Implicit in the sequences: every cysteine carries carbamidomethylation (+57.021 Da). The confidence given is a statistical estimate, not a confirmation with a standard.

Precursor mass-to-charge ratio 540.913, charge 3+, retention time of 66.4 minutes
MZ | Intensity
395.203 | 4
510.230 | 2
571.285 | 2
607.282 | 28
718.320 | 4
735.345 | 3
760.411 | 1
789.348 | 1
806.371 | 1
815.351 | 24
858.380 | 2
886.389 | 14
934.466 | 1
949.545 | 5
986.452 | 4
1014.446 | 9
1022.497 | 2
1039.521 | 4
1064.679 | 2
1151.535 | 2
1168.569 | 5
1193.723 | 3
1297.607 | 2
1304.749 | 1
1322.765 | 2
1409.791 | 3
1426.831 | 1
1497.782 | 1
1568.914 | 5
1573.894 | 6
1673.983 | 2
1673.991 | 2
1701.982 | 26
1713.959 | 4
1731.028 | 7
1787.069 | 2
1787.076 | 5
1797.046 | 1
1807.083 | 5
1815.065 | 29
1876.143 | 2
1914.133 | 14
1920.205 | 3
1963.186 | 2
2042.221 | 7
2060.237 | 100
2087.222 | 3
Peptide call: TRPSEDEAQPDYGR (0.90)
PTMs: none; Monoisotopic mass: 1619.7176 Da; Intensity explained: 27%; Cleavages seen: 6 of 13; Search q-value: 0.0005; From protein: Uncharacterized protein (LOC112292478, A0A2K1JBL5); Protein's organism: Physcomitrium patens; Measured neutral mass: 1619.717 Da; Order taken from the database: T1-E5, D6-E7, Y12-R14
Peak labels:
m/z 607.28: y5+
m/z 815.35: b7+
m/z 886.39: b8+
m/z 1014.45: b9+
m/z 718.32: y6-NH3+
m/z 395.20: y3+
m/z 986.45: a9+
m/z 735.35: y6+
m/z 510.23: y4+
m/z 571.29: b5+
m/z 806.37: y7+
m/z 789.35: y7-NH3+

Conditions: The biological material was derived from Physcomitrium patens. Proteins were digested with trypsin. The mass spectrometer was LTQ Orbitrap Velos.